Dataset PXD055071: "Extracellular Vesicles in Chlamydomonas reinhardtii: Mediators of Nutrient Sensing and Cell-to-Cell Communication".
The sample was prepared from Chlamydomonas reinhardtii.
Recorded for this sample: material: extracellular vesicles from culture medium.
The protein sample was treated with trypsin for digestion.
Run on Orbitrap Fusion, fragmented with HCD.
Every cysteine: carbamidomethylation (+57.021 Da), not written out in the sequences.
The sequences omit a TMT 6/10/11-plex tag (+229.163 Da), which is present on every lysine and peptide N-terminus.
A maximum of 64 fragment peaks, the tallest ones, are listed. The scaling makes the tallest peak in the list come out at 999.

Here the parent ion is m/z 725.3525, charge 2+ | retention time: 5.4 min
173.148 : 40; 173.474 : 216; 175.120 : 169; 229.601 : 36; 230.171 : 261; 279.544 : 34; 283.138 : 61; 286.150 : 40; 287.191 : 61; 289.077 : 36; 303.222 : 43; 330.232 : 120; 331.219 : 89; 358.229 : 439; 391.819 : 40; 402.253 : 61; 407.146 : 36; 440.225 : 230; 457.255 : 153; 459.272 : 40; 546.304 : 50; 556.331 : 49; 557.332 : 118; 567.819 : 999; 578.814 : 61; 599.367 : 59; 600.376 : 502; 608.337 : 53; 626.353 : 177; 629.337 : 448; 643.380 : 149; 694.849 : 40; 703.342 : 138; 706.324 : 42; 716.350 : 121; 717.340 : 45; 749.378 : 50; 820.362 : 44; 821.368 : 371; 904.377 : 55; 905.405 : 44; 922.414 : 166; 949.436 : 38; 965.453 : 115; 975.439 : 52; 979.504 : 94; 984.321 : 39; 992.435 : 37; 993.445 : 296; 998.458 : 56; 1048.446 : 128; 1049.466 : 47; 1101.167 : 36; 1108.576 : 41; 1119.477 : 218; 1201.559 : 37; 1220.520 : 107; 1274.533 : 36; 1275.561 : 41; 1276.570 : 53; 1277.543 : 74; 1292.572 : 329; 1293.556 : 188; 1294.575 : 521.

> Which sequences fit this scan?
TAGSCDTAPGQR, probability 99%

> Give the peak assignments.
175.120 y1, 230.171 cleaved tag, 283.138 int(PGQ), 286.150 y2-NH3, 303.222 a1, 331.219 b1, 402.253 b2, 440.225 y4-NH3, 457.255 y4, 459.272 b3, 546.304 b4, 629.337 y6, 716.350 prec-H2O++, 821.368 b6, 904.377 y8, 922.414 b7, 965.453 a8, 975.439 b8-H2O, 993.445 b8, 1048.446 y10, 1119.477 y11, 1275.561 b11, 1276.570 b11 M+1